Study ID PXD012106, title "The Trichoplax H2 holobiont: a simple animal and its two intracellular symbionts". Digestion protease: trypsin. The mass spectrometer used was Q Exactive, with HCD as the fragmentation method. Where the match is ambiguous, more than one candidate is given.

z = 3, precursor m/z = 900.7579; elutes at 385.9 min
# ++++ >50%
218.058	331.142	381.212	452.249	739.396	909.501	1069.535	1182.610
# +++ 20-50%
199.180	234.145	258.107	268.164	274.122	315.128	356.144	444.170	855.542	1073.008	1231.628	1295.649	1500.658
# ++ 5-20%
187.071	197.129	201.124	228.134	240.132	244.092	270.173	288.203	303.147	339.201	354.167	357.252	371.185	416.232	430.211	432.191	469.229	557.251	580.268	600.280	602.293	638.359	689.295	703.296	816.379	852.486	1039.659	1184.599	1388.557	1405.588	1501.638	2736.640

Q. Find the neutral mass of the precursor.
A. Subtract 1.00728 from the m/z and multiply the result by 3: 2699.252 Da.

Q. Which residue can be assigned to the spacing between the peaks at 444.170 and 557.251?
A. The gap is 113.081, which matches leucine or isoleucine (L/I), residue mass 113.084.

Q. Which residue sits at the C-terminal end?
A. Lysine, K.

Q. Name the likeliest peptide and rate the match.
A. ADQELC[+57.0215]VYSHDSIIC[+57.0215]GITSVAFSK
Certainty: 0.99

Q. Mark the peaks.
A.
b2: 187.071
internal SI: 201.124
internal C[+57.0215]G: 218.058
y2: 234.145
internal DQ: 244.092
internal QE: 258.107
internal LC[+57.0215]: 274.122
b3: 315.128
internal IC[+57.0215]G: 331.142
y3: 381.212
internal C[+57.0215]GIT: 432.191
b4: 444.170
y4: 452.249
b5: 557.251
y6: 638.359
b12^2: 703.296
y7: 739.396
b14^2: 816.379
y8: 852.486
y9: 909.501
y10: 1069.535
y11: 1182.610
b12-NH3: 1388.557
b12: 1405.588
b13-H2O: 1500.658
b13-NH3: 1501.638

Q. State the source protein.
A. G protein beta 1 subunit (TRIADDRAFT_64010, B3RZG6, Trichoplax adhaerens), residues 258 to 281.

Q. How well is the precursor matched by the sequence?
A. The calculated m/z comes out at 900.7596, for an error of -1.9 ppm.

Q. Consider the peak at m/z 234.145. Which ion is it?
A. m/z 234.145 represents y2, namely the last 2 residues (SK), charge 1+.

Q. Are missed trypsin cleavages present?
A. It has none.